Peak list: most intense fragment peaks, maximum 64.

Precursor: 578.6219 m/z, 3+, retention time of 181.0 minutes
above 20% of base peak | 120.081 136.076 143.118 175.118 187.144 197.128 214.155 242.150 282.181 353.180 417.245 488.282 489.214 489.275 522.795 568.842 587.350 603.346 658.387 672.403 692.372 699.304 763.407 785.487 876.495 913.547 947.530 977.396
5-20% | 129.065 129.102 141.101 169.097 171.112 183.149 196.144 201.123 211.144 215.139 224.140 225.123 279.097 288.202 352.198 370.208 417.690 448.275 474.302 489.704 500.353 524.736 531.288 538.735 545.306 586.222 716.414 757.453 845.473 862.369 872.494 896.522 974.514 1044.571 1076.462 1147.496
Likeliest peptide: FGHDELYDVAVAIER, probability 99%
Monoisotopic mass: 1732.8420 Da; Precursor error: +1.0 ppm; Share of listed intensity explained: 37%; Cleavages seen: 9 of 14; Observed mass: 1732.844 Da; Order not shown by the fragments: F1-E5, I13-E14
Peak identities: immonium F at 120.081; immonium Y at 136.076; y1 at 175.118; int(AVA) at 242.150; y3 at 417.245; y4 at 488.282; b9^2 at 538.735; b5 at 586.222; y5 at 587.350; y6 at 658.387; b6 at 699.304; y7 at 757.453; b7 at 862.369; b8 at 977.396; b9 at 1076.462; b10 at 1147.496

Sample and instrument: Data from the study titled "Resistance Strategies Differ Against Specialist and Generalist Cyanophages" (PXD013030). The enzyme used for digestion was trypsin. Instrument: Q Exactive, HCD.